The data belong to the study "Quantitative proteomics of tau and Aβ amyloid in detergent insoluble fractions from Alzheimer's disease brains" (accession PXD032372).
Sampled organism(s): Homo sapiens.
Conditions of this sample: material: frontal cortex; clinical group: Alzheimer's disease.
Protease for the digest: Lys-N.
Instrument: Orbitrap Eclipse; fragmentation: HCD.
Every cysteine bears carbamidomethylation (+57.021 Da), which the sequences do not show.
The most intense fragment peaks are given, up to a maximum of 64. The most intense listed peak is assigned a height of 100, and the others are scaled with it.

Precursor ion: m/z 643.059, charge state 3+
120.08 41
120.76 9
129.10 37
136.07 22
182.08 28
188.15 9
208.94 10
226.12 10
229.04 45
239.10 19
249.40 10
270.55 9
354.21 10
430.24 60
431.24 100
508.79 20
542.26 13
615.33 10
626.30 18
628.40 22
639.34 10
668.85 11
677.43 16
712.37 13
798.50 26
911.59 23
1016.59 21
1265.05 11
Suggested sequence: KSLVTVLGIPQKPIITGY
Match probability: 90%
Calculated monoisotopic mass: 1926.1554 Da | Bond coverage: 5 of 17 | From protein: Cell adhesion molecule 3 (CADM3, Q8N126) | Residues the ladder does not order: K1-V6, L7-G8, P10-T16
Fragment matches: 182.08 y1, 239.10 y2, 1016.59 y9, 508.79 y9^2, 628.40 b6, 798.50 b8, 911.59 b9, 354.21 internal-PQK, 677.43 internal-PQKPII, 136.07 immonium Y